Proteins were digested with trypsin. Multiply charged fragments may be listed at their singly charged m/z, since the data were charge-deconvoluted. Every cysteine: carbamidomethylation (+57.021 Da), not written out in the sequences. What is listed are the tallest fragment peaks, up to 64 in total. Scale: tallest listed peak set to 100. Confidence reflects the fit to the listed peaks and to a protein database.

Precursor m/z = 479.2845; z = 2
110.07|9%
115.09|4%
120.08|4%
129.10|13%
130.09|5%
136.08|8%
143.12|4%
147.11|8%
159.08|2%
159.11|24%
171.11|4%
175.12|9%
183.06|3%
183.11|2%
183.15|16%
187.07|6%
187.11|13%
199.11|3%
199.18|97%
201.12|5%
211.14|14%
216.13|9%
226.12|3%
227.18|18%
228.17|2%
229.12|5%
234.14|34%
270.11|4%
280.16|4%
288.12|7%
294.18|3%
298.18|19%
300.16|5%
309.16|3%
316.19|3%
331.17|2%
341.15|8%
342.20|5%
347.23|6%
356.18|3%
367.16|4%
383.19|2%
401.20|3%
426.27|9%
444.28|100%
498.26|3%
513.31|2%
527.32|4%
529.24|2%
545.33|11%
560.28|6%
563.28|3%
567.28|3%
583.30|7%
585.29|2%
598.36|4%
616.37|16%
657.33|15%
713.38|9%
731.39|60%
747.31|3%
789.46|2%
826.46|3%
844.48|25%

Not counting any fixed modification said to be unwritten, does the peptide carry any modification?
No modification to report.

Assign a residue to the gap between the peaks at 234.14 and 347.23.
Taking the difference yields 113.09, in agreement with leucine or isoleucine (L/I), residue mass 113.08.

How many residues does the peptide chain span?
The peptide is 9 residues long.

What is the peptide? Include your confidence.
ILDATPLSK
Probability correct: 99%

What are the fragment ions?
147.11 y1, 234.14 y2, 347.23 y3, 444.28 y4, 545.33 y5, 616.37 y6, 731.39 y7, 844.48 y8, 227.18 b2, 342.20 b3, 129.10 y1-H2O, 130.09 y1-NH3, 216.13 y2-H2O, 426.27 y4-H2O, 527.32 y5-H2O, 598.36 y6-H2O, 713.38 y7-H2O, 826.46 y8-H2O, 199.18 a2, 159.08 int DA-CO, 171.11 int TP-CO, 183.11 int LS-H2O, 183.15 int PL-CO, 187.07 int DA, 199.11 int TP, 201.12 int LS, 211.14 int PL, 229.12 int LD, 270.11 int DAT-H2O, 280.16 int PLS-H2O, 288.12 int DAT, 298.18 int PLS, 300.16 int LDA, 401.20 int LDAT

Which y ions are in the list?
y1, y2, y3, y4, y5, y6, y7 and y8.